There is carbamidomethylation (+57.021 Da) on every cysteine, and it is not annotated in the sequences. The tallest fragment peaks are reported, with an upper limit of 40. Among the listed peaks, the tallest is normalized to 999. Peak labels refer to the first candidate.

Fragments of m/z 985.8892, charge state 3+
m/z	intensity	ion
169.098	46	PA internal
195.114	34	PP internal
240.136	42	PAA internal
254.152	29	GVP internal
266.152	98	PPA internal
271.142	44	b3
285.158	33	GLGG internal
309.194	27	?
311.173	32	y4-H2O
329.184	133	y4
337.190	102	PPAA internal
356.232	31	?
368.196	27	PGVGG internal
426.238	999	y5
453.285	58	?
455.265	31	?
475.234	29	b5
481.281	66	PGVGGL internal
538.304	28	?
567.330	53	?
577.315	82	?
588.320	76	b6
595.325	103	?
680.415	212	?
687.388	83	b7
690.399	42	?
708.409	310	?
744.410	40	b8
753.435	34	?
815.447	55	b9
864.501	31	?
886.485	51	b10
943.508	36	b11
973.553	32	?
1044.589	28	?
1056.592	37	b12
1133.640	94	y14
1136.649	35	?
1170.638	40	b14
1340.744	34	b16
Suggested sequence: AAQFGLVGAAGLGGLGVGGLGVPGVGGLGGIPPAAA, probability 0.90
Mods: none; Error: +3.9 ppm; Cleavages seen: 14 of 35; Protein match: Elastin (ELN, P15502); Residues: 698-733; Organism: Homo sapiens; Peptide ends: one end was not made by the enzyme; Residues whose order the peaks leave open: A1-Q3, F4-G5, L15-G16, V17-V22, P23-I31, P33-A36

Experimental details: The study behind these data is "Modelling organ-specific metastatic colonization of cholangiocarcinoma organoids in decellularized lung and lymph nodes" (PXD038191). In terms of species, the sample is from Homo sapiens. Recorded for this sample: material: decellularized lung tissue. Proteins were subjected to digestion with trypsin. Fragmentation by HCD; spectra measured on Orbitrap Fusion Lumos.